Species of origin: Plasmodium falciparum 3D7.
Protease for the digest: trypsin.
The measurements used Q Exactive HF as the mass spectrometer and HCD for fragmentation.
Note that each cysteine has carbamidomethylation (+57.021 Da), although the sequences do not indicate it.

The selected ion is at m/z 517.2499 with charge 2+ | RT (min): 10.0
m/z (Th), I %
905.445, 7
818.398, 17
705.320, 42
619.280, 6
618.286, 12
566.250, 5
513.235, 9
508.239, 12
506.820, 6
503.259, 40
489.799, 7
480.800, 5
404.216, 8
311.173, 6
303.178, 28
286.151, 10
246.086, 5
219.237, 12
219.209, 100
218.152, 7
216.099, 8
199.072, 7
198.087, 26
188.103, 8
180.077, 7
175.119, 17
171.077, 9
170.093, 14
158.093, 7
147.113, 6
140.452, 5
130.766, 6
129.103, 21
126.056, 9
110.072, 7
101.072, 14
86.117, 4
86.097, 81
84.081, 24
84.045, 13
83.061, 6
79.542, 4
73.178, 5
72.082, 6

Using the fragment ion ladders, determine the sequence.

The 2+ precursor ion, m/z 517.2499, has neutral mass 1032.485 Da.

In the y series, reading runs from the C-terminus and begins at water plus a proton (19.018):
y1 175.119: +156.101 = R
y2 303.178: +128.059 = Q
y4 503.259: +200.081 = tentatively A + E, order unknown
y5 618.286: +115.027 = D
y6 705.320: +87.034 = S
y7 818.398: +113.078 = L/I
y8 905.445: +87.047 = S
Spacing between the final y ion and MH+: 128.05 = Q

From these steps alone: QSLSD{200.081}QR. Any L could be I.

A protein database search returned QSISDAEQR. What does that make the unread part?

The gap of 200.081 is AE, calculated 200.080.
Peptide mass: 1032.484 Da (calculated).

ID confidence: 0.99
What each peak is:
- 175.119: y1+
- 303.178: y2+
- 503.259: y4+
- 618.286: y5+
- 705.320: y6+
- 818.398: y7+
- 905.445: y8+
- 216.099: b2+
- 158.093: y1-NH3+
- 286.151: y2-NH3+
- 198.087: b2-H2O+
- 199.072: b2-NH3+
- 311.173: b3-H2O+
- 513.235: b5-H2O+
- 101.072: a1+
- 188.103: a2+
- 508.239: parent-H2O++
- 84.045: imm(E-H2O)
- 86.097: imm(L/I)